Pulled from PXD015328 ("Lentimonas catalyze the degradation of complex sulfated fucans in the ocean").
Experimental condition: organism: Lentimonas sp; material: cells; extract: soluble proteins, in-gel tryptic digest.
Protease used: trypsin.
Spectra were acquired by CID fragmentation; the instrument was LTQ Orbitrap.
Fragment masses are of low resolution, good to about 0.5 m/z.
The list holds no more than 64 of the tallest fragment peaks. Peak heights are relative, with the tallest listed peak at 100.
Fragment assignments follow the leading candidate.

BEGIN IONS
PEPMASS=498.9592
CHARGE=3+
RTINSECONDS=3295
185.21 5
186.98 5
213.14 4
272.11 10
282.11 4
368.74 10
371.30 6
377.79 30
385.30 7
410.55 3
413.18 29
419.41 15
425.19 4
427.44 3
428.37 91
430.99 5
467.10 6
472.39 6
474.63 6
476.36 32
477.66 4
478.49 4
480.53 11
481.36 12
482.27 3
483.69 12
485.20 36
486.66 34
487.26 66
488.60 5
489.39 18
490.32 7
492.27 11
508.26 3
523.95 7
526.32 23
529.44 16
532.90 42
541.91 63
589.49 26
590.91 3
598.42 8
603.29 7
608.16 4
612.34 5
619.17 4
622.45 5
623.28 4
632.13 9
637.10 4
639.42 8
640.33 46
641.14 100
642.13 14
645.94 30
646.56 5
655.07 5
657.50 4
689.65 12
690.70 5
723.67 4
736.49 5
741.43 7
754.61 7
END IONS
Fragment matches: y2 +PR at 272.11, y7²⁺ at 377.79, y8²⁺ +T at 428.37, y9²⁺ +N at 485.20, y10²⁺ +I at 541.91, y11²⁺ +I at 598.42, b2 +VS at 186.98, b4 +LI at 413.18, b5 +I at 526.32, b6 +N at 640.33, b7 +T at 741.43, b9²⁺ +PQ at 483.69, y7-H2O²⁺ at 368.74, y11-H2O²⁺ at 589.49, y12-H2O²⁺ at 645.94, b3-H2O at 282.11, b5-H2O at 508.26, y8-H2O²⁺ or b8²⁺ at 419.41
Peptide matches:
* VSLIINTPQGTVPR	99%
Mods: none; Chemical formula: C66H115N19O20; Mass error: -0.5 ppm; Share of listed intensity explained: 45%; Bonds covered: 8 of 13; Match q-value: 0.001; Order not fixed by the main ion series: V1-S2, P8-Q9, G10-V12, P13-R14